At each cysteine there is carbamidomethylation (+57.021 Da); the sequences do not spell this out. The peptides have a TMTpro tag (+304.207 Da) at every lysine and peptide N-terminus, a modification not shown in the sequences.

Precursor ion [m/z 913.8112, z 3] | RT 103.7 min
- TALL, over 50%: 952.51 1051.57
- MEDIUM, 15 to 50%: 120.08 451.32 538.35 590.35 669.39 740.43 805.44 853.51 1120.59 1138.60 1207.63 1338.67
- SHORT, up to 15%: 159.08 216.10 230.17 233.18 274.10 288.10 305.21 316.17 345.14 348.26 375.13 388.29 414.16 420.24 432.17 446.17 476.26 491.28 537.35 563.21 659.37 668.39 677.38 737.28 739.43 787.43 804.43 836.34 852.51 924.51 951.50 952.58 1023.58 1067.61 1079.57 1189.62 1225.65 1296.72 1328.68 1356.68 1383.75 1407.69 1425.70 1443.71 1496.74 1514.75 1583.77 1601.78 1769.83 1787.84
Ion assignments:
b(7) 1051.57
b(6) 952.51
b(5) 805.44
y(4) 740.43
y(2) 538.35
y(3) 669.39
y(5) 853.51
y(1) 451.32
b(8) 1138.60
b(9)-H2O 1207.63
imm F 120.08
b(3) 590.35
b(10)-H2O 1338.67
b(8)-H2O 1120.59
b(11) 1443.71
y(7) 1067.61
b(5)-H2O 787.43
b(1) 420.24
b(10) 1356.68
b(11)-H2O 1425.70
b(12)-H2O 1496.74
b(4) 677.38
b(2) 491.28
y(6) 952.58
a(6) 924.51
a(7) 1023.58
int. SAD 274.10
b(12) 1514.75
y(11) 1383.75
intact tag 305.21
b(15)-H2O 1769.83
b(13)-H2O 1583.77
y(10) 1296.72
b(13) 1601.78
b(15) 1787.84
int. ASAD 345.14
int. SQ 216.10
int. SA 159.08
b(4)-H2O 659.37
a(10) 1328.68
Ranking:
1) N[+0.9840]AVSQFVSSMSASADVLAMSK, 99%
Formula: C105[13C]14H197N25[15N]4O39S2
Theoretical neutral mass: 2738.4116 Da
Error: +0.1 ppm
Share of listed intensity explained: 90%
Bond coverage: 19 of 20
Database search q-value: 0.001
Organism: Rattus norvegicus
Measured neutral mass: 2738.412 Da

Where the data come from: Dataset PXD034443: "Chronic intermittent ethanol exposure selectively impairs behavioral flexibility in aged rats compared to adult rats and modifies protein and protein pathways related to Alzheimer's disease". This sample is of Rattus norvegicus origin. Sample conditions: material: hippocampus; time: aged (70 weeks old at start); tmt mix: ethanol gavage and water gavage rats; fraction: 14. Cleaved with trypsin. Acquisition instrument: Q Exactive HF.